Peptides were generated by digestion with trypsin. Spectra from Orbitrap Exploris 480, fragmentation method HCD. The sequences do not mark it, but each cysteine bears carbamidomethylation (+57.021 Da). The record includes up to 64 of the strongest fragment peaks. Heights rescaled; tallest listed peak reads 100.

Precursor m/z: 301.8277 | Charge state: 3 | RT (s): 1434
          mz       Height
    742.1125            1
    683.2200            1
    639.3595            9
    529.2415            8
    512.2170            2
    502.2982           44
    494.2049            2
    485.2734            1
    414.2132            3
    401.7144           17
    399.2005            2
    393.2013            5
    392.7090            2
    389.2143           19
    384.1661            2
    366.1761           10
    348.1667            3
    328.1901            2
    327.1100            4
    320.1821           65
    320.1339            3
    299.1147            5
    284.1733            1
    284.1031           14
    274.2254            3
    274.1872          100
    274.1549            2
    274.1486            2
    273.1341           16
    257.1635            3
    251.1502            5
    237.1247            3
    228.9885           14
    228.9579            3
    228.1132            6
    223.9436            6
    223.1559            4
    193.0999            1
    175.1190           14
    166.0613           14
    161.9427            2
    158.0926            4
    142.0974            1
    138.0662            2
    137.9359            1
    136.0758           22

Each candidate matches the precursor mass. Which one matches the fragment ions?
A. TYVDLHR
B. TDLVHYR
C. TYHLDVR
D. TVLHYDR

Answer: C, TYHLDVR. Matched b and y ions stand at 4 for A, 2 for B, 7 for C and 2 for D.

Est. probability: 0.99
Peak identities: 136.0758 -> immonium Y, 158.0926 -> y1-NH3, 175.1190 -> y1, 223.1559 -> internal-HL-CO, 237.1247 -> a2, 251.1502 -> internal-HL, 257.1635 -> y2-NH3, 274.1872 -> y2, 320.1821 -> y5++, 366.1761 -> internal-HLD, 384.1661 -> b3-H2O, 389.2143 -> y3, 392.7090 -> y6-H2O++, 393.2013 -> y6-NH3++, 401.7144 -> y6++, 414.2132 -> internal-YHL, 485.2734 -> y4-NH3, 502.2982 -> y4, 529.2415 -> internal-YHLD, 639.3595 -> y5